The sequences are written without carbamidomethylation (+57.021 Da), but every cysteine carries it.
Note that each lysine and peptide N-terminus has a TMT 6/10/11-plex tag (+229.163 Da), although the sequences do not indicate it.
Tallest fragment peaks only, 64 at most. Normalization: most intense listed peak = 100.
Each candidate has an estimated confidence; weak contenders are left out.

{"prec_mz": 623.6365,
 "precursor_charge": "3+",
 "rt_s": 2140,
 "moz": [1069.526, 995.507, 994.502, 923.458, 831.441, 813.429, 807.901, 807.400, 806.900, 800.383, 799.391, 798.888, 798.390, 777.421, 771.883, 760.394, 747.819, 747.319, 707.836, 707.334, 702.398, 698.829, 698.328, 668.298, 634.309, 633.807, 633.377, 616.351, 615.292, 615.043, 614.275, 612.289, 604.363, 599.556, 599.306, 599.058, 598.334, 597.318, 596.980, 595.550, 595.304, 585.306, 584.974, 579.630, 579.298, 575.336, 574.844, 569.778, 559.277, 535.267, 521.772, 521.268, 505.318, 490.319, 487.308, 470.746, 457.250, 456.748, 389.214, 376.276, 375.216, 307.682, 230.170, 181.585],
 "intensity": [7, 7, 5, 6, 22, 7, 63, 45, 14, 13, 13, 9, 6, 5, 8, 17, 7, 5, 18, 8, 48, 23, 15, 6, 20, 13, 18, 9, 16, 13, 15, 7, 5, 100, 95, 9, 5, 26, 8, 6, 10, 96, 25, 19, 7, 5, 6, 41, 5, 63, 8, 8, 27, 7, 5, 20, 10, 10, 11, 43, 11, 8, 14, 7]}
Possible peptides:
  RNNYYES[Phospho]QEK [99%]
Modified residues: phosphorylation on S7
Explained intensity: 39%
Protein: Uncharacterized protein (PF3D7_1450500, Q8IKX1)
Position in protein: 978-987
Organism: Plasmodium falciparum
Stretches of unproven order: R1-N3
Ion assignments: 230.170 = intact tag | 307.682 = b(3)^2 | 376.276 = y(1) | 389.214 = b(4)^2 | 470.746 = b(5)^2 | 487.308 = y(2)-H2O | 505.318 = y(2) | 535.267 = b(6)^2 | 569.778 = b(7)-H3PO4^2 | 616.351 = y(3)-NH3 | 633.377 = y(3) | 633.807 = b(8)-H3PO4^2 | 634.309 = b(8)-H3PO4^2+i | 698.328 = b(9)-H3PO4^2 | 698.829 = b(9)-H3PO4^2+i | 702.398 = y(4)-H3PO4 | 747.319 = b(9)^2 | 747.819 = b(9)^2+i | 760.394 = b(4)-NH3 | 777.421 = b(4) | 800.383 = y(4) | 831.441 = y(5)-H3PO4 | 923.458 = b(5)-NH3 | 994.502 = y(6)-H3PO4 | 1069.526 = b(6)

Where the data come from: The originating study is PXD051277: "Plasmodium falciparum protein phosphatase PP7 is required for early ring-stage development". The sample under study is from Plasmodium falciparum 3D7. Experimental condition: strain: 3D7 DiCre PP7-HA:loxP; material: schizonts (saponin-lysed parasite pellet); medium: RPMI 1640 with Albumax II in human erythrocytes; extract: SMOAC phosphopeptide enrichment, basic reversed-phase fractionation; tmt channels: vehicle (DMSO) vs rapamycin-induced PP7 disruption, 5 each; fraction: fraction 4. The peptides come from proteins digested with trypsin. Instrument: Orbitrap Eclipse; fragmentation: CID.